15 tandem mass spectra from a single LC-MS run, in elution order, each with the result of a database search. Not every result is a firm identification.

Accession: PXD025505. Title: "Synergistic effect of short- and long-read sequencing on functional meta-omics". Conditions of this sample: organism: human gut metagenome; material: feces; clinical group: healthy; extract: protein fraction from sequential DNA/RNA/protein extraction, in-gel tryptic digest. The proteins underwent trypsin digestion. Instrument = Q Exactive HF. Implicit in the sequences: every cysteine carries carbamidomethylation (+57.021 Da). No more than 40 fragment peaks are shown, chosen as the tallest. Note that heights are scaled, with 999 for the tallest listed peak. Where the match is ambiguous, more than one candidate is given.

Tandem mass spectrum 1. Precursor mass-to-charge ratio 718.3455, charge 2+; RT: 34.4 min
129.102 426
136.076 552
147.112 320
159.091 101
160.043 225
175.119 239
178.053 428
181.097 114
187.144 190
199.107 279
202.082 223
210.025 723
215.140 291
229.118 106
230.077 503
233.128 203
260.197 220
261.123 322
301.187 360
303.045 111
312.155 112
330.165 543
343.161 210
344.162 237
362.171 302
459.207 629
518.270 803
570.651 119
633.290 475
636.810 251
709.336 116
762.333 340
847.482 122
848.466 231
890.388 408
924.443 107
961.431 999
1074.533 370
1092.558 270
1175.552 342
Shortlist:
1. YPTIAQEN(deam)GTQGR (prob. 98%)
Fragment assignments: 175.119 is y1, 518.270 is y5, 633.290 is y6, 762.333 is y7, 890.388 is y8, 961.431 is y9, 1074.533 is y10, 1175.552 is y11, 636.810 is y12^2, 261.123 is b2, 362.171 is b3, 344.162 is b3-18, 233.128 is a2, 709.336 is prec-18^2, 181.097 is internal PT-18, 187.144 is internal TI-28, 199.107 is internal PT, 215.140 is internal TI, 136.076 is immonium Y

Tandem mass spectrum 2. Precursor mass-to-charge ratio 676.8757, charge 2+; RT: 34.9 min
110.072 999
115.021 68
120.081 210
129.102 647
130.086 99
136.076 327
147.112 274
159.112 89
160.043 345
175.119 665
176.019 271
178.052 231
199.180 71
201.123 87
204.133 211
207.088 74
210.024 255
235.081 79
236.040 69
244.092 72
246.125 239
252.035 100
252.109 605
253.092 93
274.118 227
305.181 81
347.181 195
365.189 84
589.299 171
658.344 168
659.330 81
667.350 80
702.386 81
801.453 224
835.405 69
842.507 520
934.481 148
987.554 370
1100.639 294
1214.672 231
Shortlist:
1. HNLSVVLGQSAAR via the M+1 peak (prob. 99%)
Fragment assignments: 175.119 is y1, 589.299 is y6, 702.386 is y7, 801.453 is y8, 987.554 is y10, 1100.639 is y11, 1214.672 is y12, 252.109 is b2, 365.189 is b3, 235.081 is b2-17, 347.181 is b3-18, 201.123 is internal LS, 110.072 is immonium H

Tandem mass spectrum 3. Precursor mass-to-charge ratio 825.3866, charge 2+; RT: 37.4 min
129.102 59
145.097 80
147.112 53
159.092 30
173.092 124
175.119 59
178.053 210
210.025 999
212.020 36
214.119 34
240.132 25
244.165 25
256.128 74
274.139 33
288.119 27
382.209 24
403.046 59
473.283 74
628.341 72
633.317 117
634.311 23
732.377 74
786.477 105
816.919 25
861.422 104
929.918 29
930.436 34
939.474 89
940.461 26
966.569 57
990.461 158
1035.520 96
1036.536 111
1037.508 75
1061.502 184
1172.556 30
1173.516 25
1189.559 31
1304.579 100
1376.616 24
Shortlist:
1. TATADQAEEVCGQIR via the M+1 peak (prob. 99%)
Fragment assignments: 175.119 is y1, 473.283 is y4, 633.317 is y5, 732.377 is y6, 861.422 is y7, 990.461 is y8, 1061.502 is y9, 1189.559 is y10, 1304.579 is y11, 173.092 is b2, 274.139 is b3, 256.128 is b3-18, 145.097 is a2, 288.119 is internal TAD

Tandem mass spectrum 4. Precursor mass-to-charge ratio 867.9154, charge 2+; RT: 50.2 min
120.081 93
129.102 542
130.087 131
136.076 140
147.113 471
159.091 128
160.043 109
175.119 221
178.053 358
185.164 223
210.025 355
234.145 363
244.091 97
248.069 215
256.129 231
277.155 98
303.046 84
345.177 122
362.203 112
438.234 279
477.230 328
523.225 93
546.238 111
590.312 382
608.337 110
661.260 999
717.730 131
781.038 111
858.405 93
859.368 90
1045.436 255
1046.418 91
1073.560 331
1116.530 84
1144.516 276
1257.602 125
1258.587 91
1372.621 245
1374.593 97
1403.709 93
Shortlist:
1. MREEDPTWVIDQSK via the M+1 peak (prob. 99%)
Fragment assignments: 147.113 is y1, 234.145 is y2, 362.203 is y3, 477.230 is y4, 590.312 is y5, 438.234 is y7^2, 1073.560 is y9, 546.238 is b4, 661.260 is b5, 859.368 is b7, 1045.436 is b8, 523.225 is b8^2, 1144.516 is b9, 1257.602 is b10, 1372.621 is b11, 129.102 is y1-18, 130.087 is y1-17, 345.177 is y3-17, 858.405 is prec-18^2, 244.091 is internal DQ, 159.091 is immonium W

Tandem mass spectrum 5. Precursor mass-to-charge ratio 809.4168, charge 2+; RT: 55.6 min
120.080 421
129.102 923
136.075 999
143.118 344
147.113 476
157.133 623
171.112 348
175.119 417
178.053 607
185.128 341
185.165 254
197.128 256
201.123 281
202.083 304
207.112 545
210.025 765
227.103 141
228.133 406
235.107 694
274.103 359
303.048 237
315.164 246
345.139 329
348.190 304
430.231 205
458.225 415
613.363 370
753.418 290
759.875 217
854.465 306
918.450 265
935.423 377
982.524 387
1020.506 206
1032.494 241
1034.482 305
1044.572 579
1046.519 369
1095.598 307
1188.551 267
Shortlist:
1. AISDAIQTGM(ox)PLVER via the M+1 peak (prob. 70%)
Fragment assignments: 175.119 is y1, 613.363 is y5, 1046.519 is y9, 185.128 is b2, 458.225 is b5, 982.524 is y9-64, 157.133 is a2, 430.231 is a5

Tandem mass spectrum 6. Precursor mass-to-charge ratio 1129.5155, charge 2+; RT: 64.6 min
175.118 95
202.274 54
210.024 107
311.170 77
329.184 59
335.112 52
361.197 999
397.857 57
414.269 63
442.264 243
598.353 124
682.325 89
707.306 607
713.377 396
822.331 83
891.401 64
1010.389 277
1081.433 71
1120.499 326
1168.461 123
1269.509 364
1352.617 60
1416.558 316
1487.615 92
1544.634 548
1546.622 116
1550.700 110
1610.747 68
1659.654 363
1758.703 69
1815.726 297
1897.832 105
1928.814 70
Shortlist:
1. KAELGVDGAFTSAGMDGSSDWR via the M+1 peak (prob. 99%)
Fragment assignments: 175.118 is y1, 361.197 is y2, 707.306 is y6, 822.331 is y7, 1010.389 is y9, 1081.433 is y10, 1168.461 is y11, 1269.509 is y12, 1416.558 is y13, 1487.615 is y14, 1544.634 is y15, 1659.654 is y16, 1815.726 is y18, 1928.814 is y19, 329.184 is b3, 442.264 is b4, 598.353 is b6, 713.377 is b7, 1550.700 is b16, 891.401 is b19^2, 311.170 is b3-18, 414.269 is a4, 1120.499 is prec-17^2

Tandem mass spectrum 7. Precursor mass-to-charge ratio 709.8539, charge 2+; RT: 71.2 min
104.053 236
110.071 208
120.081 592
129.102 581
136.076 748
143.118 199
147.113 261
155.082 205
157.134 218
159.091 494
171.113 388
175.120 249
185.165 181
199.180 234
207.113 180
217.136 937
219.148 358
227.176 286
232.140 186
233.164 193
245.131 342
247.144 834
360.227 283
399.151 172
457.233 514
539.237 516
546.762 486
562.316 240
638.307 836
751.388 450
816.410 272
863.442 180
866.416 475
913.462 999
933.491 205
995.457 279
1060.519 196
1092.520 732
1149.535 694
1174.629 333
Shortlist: unidentified

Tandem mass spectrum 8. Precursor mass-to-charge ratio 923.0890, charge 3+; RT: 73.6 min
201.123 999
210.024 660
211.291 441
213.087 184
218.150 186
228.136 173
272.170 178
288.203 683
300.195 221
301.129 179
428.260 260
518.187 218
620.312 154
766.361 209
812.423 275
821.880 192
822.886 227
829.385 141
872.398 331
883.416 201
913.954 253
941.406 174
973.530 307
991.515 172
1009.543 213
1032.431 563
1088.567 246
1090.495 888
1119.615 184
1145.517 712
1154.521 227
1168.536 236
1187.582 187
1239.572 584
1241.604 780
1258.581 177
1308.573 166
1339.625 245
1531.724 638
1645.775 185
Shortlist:
1. TVVWNGPMGCFEM(ox)PNFAHGTEAVAK via the M+1 peak (prob. 65%)
2. TVVWN(deam)GPMGCFEM(ox)PNFAHGTEAVAK (prob. 20%)
3. TVVWNGPM(ox)GCFEMPNFAHGTEAVAK via the M+1 peak (prob. 10%)
Fragment assignments under the best match: 218.150 is y2, 812.423 is y8, 1241.604 is y12, 941.406 is y17^2, 201.123 is b2, 300.195 is b3

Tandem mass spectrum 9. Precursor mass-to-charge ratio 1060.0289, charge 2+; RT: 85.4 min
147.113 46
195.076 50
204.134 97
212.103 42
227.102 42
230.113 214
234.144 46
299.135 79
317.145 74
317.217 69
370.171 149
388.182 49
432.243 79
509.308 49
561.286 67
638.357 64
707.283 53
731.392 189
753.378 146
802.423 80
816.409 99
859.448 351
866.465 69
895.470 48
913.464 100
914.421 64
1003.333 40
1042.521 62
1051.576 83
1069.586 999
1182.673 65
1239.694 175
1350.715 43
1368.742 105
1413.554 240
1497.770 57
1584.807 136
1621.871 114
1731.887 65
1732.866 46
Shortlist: none found

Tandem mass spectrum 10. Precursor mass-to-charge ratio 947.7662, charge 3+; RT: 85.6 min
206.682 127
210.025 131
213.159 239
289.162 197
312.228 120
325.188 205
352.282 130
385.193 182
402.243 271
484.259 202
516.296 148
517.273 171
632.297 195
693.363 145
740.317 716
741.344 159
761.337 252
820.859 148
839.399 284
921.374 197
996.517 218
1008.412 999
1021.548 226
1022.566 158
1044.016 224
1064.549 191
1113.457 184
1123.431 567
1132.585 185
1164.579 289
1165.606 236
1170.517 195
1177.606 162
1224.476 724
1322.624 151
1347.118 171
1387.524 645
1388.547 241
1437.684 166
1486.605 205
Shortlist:
1. ALVSMLPLNNEGDVYTDSCEDDLNR via the M+1 peak (prob. 98%)
Fragment assignments: 289.162 is y2, 402.243 is y3, 517.273 is y4, 632.297 is y5, 761.337 is y6, 921.374 is y7, 1008.412 is y8, 1123.431 is y9, 1224.476 is y10, 1387.524 is y11, 1486.605 is y12, 1113.457 is y19^2, 484.259 is b5-18, 1165.606 is b11-17, 213.159 is internal LV, 325.188 is internal PLN

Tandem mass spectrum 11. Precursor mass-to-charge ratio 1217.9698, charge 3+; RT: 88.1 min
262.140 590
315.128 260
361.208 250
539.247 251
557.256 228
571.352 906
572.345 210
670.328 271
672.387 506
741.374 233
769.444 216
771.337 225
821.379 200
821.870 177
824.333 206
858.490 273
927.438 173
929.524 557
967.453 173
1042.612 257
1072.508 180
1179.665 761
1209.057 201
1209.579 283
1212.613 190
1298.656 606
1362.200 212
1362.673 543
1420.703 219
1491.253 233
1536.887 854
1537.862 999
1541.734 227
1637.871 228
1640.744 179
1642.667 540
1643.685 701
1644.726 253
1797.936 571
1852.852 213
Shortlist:
1. ELNEALAADKPN(deam)CDVVICTPFIHLASVTPIVDK via the M+1 peak (prob. 60%)
2. ELNEALAADKPNCDVVICTPFIHLASVTPIVDK via the M+2 peak (prob. 25%)
Fragment assignments under the best match: 262.140 is y2, 361.208 is y3, 571.352 is y5, 672.387 is y6, 858.490 is y8, 929.524 is y9, 1042.612 is y10, 1179.665 is y11, 1536.887 is y14, 1797.936 is y16, 1298.656 is y23^2, 1491.253 is y27^2, 557.256 is b5, 670.328 is b6, 741.374 is b7, 927.438 is b9, 821.379 is b15^2, 539.247 is b5-18, 315.128 is internal NEA

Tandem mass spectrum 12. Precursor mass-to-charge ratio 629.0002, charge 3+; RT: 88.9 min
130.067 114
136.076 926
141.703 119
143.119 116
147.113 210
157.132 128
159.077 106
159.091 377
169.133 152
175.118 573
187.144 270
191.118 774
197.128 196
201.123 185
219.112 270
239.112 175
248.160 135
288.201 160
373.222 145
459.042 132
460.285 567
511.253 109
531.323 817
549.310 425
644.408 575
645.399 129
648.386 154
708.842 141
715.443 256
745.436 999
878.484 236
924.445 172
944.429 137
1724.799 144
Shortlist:
1. AFAGADTLATSYAIATAIR via the M+1 peak (prob. 45%)
2. AFAGADTLATSYALATAIR via the M+1 peak (prob. 45%)
Fragment assignments under the best match: 175.118 is y1, 288.201 is y2, 460.285 is y4, 531.323 is y5, 644.408 is y6, 715.443 is y7, 219.112 is b2, 191.118 is a2, 136.076 is immonium Y

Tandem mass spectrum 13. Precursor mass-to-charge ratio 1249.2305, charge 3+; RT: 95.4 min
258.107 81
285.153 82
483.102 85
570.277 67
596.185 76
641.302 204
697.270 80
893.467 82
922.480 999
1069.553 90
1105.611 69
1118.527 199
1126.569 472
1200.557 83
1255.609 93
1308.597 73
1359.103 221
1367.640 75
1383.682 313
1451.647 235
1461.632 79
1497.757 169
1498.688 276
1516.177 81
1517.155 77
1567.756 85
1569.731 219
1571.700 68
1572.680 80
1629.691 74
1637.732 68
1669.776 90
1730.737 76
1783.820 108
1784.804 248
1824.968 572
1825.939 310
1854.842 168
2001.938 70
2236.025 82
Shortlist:
1. AAAAGENEEWTTDYPHFADVADQEGFPAIATMYR via the M+1 peak (prob. 98%)
Fragment assignments: 570.277 is y4, 641.302 is y5, 922.480 is y8, 1069.553 is y9, 1126.569 is y10, 1255.609 is y11, 1383.682 is y12, 1498.688 is y13, 1569.731 is y14, 1783.820 is y16, 1854.842 is y17, 2001.938 is y18, 2236.025 is y20, 1118.527 is y20^2, 1451.647 is y25^2, 1516.177 is y26^2, 1637.732 is y28^2, 1730.737 is y30^2, 285.153 is b4, 1571.700 is y27-18^2, 697.270 is b8-17, 1629.691 is b31-18^2, 258.107 is internal QE

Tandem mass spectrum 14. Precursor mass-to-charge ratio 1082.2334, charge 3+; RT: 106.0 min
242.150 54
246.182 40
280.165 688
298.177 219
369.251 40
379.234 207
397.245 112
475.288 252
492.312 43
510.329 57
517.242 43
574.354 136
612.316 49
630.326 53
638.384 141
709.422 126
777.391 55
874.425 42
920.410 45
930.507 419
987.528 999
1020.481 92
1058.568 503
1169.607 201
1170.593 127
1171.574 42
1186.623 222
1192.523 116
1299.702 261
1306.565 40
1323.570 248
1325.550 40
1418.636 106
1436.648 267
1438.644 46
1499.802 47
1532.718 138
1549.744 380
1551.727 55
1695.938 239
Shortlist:
1. VGMTQIFNEDGQLIPVTVLQAGPCVVTQVK via the M+3 peak (prob. 45%)
2. VGMTQIFNEDGQ(deam)LIPVTVLQAGPCVVTQVK via the M+2 peak (prob. 45%)
Fragment assignments under the best match: 246.182 is y2, 475.288 is y4, 574.354 is y5, 930.507 is y8, 987.528 is y9, 1058.568 is y10, 1186.623 is y11, 1299.702 is y12, 1499.802 is y14, 1695.938 is y16, 517.242 is b5, 630.326 is b6, 777.391 is b7, 1020.481 is b9, 1192.523 is b11, 1169.607 is y11-17, 612.316 is b6-18, 242.150 is internal QI, 280.165 is internal PVT-18, 298.177 is internal PVT, 397.245 is internal PVTV, 510.329 is internal PVTVL, 638.384 is internal PVTVLQ

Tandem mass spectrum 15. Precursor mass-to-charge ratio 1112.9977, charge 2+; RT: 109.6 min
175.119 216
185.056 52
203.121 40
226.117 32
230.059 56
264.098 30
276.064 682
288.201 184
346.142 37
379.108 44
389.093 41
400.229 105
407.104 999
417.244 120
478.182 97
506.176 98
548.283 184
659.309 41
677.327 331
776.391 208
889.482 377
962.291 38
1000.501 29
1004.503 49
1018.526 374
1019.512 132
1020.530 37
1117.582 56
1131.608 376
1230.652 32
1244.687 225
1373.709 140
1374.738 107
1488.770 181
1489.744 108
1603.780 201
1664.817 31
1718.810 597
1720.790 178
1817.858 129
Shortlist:
1. CDMVDDEELLDLVEMEIR via the M+1 peak (prob. 99%)
Fragment assignments: 175.119 is y1, 288.201 is y2, 417.244 is y3, 548.283 is y4, 677.327 is y5, 776.391 is y6, 889.482 is y7, 1004.503 is y8, 1117.582 is y9, 1488.770 is y12, 1603.780 is y13, 1718.810 is y14, 1817.858 is y15, 276.064 is b2, 407.104 is b3, 506.176 is b4, 659.309 is y5-18, 389.093 is b3-18, 379.108 is a3, 346.142 is internal DMV